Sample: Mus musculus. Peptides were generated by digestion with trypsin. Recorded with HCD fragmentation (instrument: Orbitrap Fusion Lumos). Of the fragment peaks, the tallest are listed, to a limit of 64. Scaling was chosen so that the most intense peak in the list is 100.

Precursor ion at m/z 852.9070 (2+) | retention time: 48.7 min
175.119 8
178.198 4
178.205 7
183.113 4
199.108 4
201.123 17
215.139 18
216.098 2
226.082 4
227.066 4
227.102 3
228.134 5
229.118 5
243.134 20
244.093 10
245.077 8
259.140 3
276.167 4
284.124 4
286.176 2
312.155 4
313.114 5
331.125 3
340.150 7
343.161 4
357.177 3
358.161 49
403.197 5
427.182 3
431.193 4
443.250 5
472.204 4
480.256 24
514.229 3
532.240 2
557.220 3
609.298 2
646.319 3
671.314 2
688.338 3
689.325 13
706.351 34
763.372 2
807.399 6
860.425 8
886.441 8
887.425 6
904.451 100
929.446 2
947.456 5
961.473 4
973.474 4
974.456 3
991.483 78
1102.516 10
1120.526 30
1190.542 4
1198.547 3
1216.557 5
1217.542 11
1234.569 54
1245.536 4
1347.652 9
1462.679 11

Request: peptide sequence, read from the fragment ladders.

Neutral mass 1703.799 Da (precursor m/z 852.9070, 2+).

y series | from C-terminus | start H2O + H+ (19.018):
y1 175.119: +156.101 = R
y2 276.167: +101.048 = T
y4 480.256: +204.089 = a mass that would fit F + G
y5 609.298: +129.042 = E
y6 706.351: +97.053 = P
y7 807.399: +101.048 = T
y8 904.451: +97.052 = P
y9 991.483: +87.032 = S
y10 1120.526: +129.043 = E
y11 1234.569: +114.043 = N
y12 1347.652: +113.083 = L/I
y13 1462.679: +115.027 = D
Beyond the last y ion, up to the whole peptide (MH+): 242.13 = a mass that would fit E + L/I

b series, read from the N-terminus, beginning at a proton (1.007):
b2 243.134: +242.127 = a mass that would fit E + L/I
b3 358.161: +115.027 = D

The steps fix [242.127 Da]DLNESPTPE[204.089 Da]TR, where a mass stands for residues that they leave open. Each L may be isoleucine.

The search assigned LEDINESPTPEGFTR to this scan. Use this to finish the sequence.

242.127 Da is LE, whose residues add up to 242.127.
204.089 Da is GF, whose residues add up to 204.090.
Total: 1703.800 Da calculated, 1703.799 Da from the precursor.

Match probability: 0.99
Interpreted peaks: {"175.119": "y_1", "199.108": "internal-PT", "201.123": "internal-DI-CO", "215.139": "a_2", "216.098": "internal-NE-CO", "226.082": "internal-NE-H2O", "227.066": "internal-ED-H2O", "227.102": "internal-PE", "228.134": "internal-IN", "229.118": "internal-DI", "243.134": "b_2", "244.093": "internal-NE", "245.077": "internal-ED", "259.140": "y_2-NH3", "276.167": "y_2", "284.124": "internal-PEG", "313.114": "internal-NES-H2O", "331.125": "internal-NES", "340.150": "b_3-H2O", "343.161": "internal-DIN", "357.177": "internal-INE", "358.161": "b_3", "431.193": "internal-PEGF", "472.204": "internal-EDIN", "480.256": "y_4", "532.240": "internal-PEGFT", "609.298": "y_5", "688.338": "y_6-H2O", "689.325": "y_6-NH3", "706.351": "y_6", "807.399": "y_7", "886.441": "y_8-H2O", "887.425": "y_8-NH3", "904.451": "y_8", "973.474": "y_9-H2O", "974.456": "y_9-NH3", "991.483": "y_9", "1102.516": "y_10-H2O", "1120.526": "y_10", "1216.557": "y_11-H2O", "1217.542": "y_11-NH3", "1234.569": "y_11", "1347.652": "y_12", "1462.679": "y_13"}